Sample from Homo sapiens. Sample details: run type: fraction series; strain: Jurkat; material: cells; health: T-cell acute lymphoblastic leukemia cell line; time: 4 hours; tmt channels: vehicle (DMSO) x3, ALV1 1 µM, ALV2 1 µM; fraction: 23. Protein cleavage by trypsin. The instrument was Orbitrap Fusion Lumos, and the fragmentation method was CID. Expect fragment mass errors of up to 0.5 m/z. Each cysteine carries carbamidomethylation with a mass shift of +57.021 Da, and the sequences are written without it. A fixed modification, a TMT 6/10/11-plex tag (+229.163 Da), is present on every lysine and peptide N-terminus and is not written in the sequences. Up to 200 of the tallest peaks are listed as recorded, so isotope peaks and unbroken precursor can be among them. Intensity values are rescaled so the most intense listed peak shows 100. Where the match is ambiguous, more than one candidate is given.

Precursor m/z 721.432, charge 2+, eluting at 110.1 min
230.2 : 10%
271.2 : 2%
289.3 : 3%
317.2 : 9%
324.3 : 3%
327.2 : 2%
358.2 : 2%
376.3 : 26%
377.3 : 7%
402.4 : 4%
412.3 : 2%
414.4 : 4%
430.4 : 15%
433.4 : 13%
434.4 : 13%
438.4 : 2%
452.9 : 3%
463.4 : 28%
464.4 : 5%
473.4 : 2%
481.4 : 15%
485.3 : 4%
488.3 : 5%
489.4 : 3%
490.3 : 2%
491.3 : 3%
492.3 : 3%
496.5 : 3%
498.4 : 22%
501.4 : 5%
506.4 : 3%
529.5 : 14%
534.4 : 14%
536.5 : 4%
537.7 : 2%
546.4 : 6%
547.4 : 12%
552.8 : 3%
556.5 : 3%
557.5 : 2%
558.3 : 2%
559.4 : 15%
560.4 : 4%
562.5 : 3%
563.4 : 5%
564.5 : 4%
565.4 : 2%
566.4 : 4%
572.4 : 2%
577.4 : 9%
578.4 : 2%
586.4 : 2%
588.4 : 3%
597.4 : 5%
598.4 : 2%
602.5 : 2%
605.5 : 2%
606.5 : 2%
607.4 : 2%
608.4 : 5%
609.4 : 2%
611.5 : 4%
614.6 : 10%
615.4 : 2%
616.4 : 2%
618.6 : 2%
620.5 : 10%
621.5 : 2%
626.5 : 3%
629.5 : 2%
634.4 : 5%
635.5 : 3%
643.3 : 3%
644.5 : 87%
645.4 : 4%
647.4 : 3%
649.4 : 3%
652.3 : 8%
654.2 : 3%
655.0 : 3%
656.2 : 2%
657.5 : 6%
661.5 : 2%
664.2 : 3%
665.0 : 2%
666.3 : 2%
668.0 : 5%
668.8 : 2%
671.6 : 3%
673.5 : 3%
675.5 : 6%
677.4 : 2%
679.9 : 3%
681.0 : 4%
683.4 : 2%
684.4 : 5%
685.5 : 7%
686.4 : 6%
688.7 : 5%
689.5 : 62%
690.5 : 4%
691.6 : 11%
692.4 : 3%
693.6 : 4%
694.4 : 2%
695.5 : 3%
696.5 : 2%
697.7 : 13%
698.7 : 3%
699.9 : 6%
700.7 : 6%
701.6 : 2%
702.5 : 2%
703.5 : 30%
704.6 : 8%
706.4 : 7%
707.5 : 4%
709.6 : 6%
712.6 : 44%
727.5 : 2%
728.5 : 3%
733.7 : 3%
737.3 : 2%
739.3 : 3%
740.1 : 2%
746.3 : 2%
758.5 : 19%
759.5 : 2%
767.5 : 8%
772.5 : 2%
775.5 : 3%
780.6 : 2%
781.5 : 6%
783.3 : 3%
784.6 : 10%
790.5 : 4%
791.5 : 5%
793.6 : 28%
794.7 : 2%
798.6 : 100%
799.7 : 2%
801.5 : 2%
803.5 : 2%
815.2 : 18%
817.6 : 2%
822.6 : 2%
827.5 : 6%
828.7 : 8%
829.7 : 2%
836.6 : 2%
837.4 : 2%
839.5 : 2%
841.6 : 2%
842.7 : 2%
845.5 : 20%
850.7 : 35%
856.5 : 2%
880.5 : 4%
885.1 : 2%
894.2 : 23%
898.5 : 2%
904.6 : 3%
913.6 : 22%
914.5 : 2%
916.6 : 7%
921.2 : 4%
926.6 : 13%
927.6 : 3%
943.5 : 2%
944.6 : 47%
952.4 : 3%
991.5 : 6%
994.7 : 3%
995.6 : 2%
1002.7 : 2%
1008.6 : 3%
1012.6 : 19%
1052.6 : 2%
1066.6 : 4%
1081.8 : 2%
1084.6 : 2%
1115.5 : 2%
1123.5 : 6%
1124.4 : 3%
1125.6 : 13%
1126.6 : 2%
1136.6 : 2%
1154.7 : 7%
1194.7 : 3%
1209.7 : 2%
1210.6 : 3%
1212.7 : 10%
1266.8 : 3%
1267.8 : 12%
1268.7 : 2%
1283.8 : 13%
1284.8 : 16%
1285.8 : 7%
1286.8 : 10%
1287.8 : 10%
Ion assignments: 498.4 = y4, 597.4 = y5, 798.6 = y7, 913.6 = y8, 1012.6 = y9, 1125.6 = y10, 317.2 = b1, 430.4 = b2, 529.5 = b3, 644.5 = b4, 758.5 = b5, 845.5 = b6, 944.6 = b7, 1154.7 = b9, 1267.8 = b10, 481.4 = y4-NH3, 781.5 = y7-NH3, 626.5 = b4-H2O, 827.5 = b6-H2O, 926.6 = b7-H2O, 289.3 = a1, 402.4 = a2, 616.4 = a4, 712.6 = p-H2O++, 598.4 = y5 M+1, 645.4 = b4 M+1, 759.5 = b5 M+1, 799.7 = y7 M+1, 914.5 = y8 M+1, 1126.6 = y10 M+1, 1268.7 = b10 M+1
Sequences that fit:
* SLVDNSVPLLR (very high)
Mods: only the fixed ones
Chemical formula: C61[13C]4H113N16[15N]O19
Monoisotopic mass: 1440.8503 Da
Backbone bonds with an ion: 9 of 10
From protein: E3 ubiquitin-protein ligase RNF213 (RNF213, Q63HN8)
Observed mass: 1440.849 Da
Specificity: one end was not made by the enzyme
Stretches of unproven order: P8-L9